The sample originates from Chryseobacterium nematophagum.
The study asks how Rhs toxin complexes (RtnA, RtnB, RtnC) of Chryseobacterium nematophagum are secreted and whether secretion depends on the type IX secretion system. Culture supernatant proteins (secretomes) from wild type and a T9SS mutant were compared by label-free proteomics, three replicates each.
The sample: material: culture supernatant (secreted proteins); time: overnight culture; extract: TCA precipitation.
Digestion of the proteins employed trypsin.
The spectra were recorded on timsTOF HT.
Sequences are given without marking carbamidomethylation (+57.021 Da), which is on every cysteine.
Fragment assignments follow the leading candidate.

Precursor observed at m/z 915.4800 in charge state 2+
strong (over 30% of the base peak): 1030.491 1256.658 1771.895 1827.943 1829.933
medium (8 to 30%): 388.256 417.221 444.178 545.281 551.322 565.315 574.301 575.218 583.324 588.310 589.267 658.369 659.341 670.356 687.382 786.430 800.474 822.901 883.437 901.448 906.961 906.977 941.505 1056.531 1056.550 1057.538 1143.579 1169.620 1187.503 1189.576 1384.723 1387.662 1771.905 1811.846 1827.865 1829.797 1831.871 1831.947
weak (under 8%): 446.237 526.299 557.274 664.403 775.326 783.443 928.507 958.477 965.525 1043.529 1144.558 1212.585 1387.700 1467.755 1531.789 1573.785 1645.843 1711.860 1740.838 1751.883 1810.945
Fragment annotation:
- 417.221: y3
- 446.237: b4
- 545.281: y4
- 557.274: b5-NH3
- 574.301: b5
- 658.369: y5
- 670.356: b6-NH3
- 687.382: b6
- 783.443: b7-NH3
- 786.430: y6
- 800.474: b7
- 883.437: y7-H2O
- 901.448: y7
- 906.961: precursor-NH3++
- 1030.491: y8
- 1143.579: y9
- 1256.658: y10
- 1384.723: y11
- 1531.789: y12
- 1645.843: y13
Suggested sequence: LANFQLIEDQLQNQR
Assignment confidence: 99%
Other contenders: n/a
Modifications: none | Formula: C79H128N24O26 | Calculated mass: 1828.9432 Da | Backbone bonds with an ion: 11 of 14 | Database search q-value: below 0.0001 | Protein's organism: Chryseobacterium nematophagum | Stretches of unproven order: L1-A2, N13-R15